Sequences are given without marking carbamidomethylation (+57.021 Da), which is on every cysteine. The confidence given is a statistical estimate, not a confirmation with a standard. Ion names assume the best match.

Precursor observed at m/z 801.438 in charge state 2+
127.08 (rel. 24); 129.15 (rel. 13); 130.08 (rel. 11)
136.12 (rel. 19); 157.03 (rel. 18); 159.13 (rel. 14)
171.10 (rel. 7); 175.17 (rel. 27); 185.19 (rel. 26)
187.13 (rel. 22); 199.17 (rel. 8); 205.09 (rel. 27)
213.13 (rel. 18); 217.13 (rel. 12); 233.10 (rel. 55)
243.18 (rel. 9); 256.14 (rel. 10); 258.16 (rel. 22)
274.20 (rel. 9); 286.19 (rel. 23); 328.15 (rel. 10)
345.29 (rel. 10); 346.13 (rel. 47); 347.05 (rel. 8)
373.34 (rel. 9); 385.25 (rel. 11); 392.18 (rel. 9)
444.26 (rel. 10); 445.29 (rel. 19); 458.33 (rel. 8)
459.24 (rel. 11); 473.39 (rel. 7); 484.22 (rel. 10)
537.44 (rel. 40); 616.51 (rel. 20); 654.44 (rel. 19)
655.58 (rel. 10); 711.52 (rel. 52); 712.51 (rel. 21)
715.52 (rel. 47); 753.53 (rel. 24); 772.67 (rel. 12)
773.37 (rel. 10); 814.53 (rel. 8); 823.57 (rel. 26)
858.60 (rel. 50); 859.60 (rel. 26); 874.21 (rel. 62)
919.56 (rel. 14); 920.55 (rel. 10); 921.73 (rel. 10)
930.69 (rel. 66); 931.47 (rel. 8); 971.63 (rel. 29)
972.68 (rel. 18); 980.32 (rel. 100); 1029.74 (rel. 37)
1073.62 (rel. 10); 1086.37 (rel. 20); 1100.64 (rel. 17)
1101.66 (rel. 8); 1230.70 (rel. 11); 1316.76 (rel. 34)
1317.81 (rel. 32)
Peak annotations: 175.17 y1 +R | 274.20 y2 +V | 345.29 y3 +A | 458.33 y4 +L | 654.44 y6 +PV | 711.52 y7 +G | 858.60 y8 +F | 971.63 y9 +L | 1100.64 y10 +E | 1316.76 y12 +SE | 286.19 b2 +VW | 373.34 b3 +S | 256.14 y2-H2O | 328.15 y3-NH3 | 484.22 b4-H2O | 258.16 a2 | 159.13 imm. W | 655.58 y6 isotope | 712.51 y7 isotope | 859.60 y8 isotope | 972.68 y9 isotope | 1101.66 y10 isotope | 1317.81 y12 isotope
Top hit: VWSEELFGPVLAVR (prob. 0.99)
Chemical formula: C76H116N18O20 | Theoretical neutral mass: 1600.8613 Da | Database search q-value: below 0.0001 | Observed mass: 1600.861 Da | Residues the ladder does not order: V1-W2, P9-V10

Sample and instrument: The biological material was derived from Mycolicibacterium smegmatis. Sample conditions: material: whole cells; medium: Middlebrook 7H9; time: mid-exponential phase (OD600 0.8); genotype: nagA deletion mutant. Protease for the digest: trypsin. Data were collected on Orbitrap Fusion. Expect fragment mass errors of up to 0.5 m/z.